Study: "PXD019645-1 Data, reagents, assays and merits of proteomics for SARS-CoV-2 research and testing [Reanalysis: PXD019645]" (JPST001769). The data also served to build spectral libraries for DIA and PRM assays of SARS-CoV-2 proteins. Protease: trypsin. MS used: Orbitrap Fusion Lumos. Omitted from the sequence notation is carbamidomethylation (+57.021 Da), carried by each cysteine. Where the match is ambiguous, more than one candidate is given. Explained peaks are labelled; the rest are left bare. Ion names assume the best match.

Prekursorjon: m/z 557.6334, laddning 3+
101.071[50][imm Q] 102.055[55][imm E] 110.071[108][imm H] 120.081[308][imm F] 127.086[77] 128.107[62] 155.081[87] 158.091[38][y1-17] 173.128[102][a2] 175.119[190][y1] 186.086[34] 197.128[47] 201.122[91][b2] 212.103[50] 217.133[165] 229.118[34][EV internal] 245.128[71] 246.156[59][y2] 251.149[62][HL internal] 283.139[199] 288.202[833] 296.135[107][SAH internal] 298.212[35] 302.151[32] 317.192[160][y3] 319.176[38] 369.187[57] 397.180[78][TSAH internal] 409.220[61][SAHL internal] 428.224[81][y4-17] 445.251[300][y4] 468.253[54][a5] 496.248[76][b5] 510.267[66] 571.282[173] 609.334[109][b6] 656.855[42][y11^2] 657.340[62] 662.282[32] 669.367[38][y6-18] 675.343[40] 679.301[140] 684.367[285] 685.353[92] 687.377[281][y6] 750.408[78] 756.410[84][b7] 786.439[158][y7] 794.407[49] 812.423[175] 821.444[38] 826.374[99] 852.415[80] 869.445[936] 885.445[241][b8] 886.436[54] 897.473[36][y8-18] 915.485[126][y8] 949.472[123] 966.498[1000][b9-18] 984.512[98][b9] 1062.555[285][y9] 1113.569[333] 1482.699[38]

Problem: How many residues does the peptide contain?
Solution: The peptide has 15 residues.

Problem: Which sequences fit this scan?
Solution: VTSAHLFEVELQAAR (99%)